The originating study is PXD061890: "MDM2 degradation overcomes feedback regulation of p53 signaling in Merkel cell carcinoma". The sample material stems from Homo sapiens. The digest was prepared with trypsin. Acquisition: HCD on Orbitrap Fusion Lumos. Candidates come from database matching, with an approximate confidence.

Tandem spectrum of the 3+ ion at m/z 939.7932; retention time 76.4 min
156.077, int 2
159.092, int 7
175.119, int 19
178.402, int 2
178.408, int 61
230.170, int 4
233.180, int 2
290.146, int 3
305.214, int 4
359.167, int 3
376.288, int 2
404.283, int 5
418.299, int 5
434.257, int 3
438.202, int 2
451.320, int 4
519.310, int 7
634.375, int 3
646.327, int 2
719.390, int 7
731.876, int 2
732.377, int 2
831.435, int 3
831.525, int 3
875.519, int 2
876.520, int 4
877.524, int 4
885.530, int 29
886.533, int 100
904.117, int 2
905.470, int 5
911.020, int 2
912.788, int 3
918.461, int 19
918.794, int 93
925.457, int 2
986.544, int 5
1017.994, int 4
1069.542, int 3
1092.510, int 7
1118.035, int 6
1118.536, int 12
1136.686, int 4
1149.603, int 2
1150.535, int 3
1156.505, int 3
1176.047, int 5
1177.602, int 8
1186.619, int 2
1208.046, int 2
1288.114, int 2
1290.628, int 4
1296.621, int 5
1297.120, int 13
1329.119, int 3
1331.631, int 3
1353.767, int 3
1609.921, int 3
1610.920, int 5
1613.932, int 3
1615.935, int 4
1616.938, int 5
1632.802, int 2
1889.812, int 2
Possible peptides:
1. [TMTpro]-VDAEWWAETLRPYQSPFM[Oxidation]DR [0.90]
Molecular formula: C122[13C]7H186N30[15N]2O37S; Backbone bonds with an ion: 7 of 19; From protein: DNA repair protein complementing XP-C cells (XPC, Q01831); Organism: Homo sapiens; Neutral mass: 2816.358 Da; Residues the ladder does not order: A3-E4, W6-R11, P12-M18
Interpreted peaks: parent-64^3 = 918.461 | y1 = 175.119 | b2 = 519.310 | b4 = 719.390 | immonium W = 159.092 | y9-64 = 1092.510 | b1 = 404.283 | b5 = 905.470 | intact tag = 305.214 | y2 = 290.146 | b11^2 = 831.435 | y9 = 1156.505 | a1 = 376.288